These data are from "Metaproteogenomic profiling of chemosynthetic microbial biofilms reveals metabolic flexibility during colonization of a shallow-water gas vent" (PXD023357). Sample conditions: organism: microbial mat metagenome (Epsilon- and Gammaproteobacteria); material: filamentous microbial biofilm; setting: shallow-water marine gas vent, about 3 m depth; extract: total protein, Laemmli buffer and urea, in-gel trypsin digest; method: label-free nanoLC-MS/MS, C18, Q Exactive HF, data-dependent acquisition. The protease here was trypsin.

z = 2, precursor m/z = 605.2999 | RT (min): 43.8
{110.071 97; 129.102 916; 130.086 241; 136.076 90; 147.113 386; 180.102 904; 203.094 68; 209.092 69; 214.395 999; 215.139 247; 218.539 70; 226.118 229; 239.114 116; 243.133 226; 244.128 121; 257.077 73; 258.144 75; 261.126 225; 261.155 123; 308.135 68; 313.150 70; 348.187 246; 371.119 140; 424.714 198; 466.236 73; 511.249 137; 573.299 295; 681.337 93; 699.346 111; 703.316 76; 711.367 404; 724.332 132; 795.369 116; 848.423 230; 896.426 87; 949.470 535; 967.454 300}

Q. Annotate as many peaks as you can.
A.
| m/z | ion |
|---|---|
| 147.11 | y1 +K |
| 261.16 | y2 +N |
| 348.19 | y3 +S |
| 511.25 | y4 +Y |
| 711.37 | y6 +SL |
| 848.42 | y7 +H |
| 424.71 | y7++ |
| 949.47 | y8 +T |
| 261.13 | b2 +LM[+15.9949] |
| 699.35 | b6 |
| 129.10 | y1-H2O |
| 130.09 | y1-NH3 |
| 244.13 | y2-NH3 |
| 466.24 | y8-H2O++ |
| 681.34 | b6-H2O |
| 573.30 | prec-CH4SO++ |
| 110.07 | imm. H |
| 136.08 | imm. Y |

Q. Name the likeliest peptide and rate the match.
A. {"LM[+15.9949]THSLYSNK": "99%"}

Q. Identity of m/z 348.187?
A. m/z 348.187 is assigned as y3, that is, the last 3 residues (SNK), charge 1+.

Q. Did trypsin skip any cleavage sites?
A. None.